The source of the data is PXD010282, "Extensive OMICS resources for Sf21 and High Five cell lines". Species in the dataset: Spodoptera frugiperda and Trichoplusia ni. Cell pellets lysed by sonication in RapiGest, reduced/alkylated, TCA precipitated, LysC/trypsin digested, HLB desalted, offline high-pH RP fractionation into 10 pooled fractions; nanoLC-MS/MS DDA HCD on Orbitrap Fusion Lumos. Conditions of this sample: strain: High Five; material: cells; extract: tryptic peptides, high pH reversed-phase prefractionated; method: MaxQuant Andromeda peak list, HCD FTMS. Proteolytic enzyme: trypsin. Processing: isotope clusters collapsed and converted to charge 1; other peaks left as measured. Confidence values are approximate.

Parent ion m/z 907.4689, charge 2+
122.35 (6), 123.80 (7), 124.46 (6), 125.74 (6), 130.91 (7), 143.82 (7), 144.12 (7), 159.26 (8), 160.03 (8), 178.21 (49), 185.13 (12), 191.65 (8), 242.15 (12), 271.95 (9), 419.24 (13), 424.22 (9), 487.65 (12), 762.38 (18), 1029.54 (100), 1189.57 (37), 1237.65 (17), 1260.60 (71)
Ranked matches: {"IALQQAC[Carbamidomethyl]PAVLDDMLR": "probable"}
PTMs: carbamidomethylation on C7
Chemical formula: C77H132N22O24S2
Calculated mass: 1812.9226 Da
Explained intensity: 61%
Backbone bonds with an ion: 6 of 15
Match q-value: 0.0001
Precursor neutral mass: 1812.923 Da
Peak annotations:
  185.13 b2
  242.15 int LQ
  419.24 y3
  762.38 y6
  1029.54 y9
  1189.57 y10
  1260.60 y11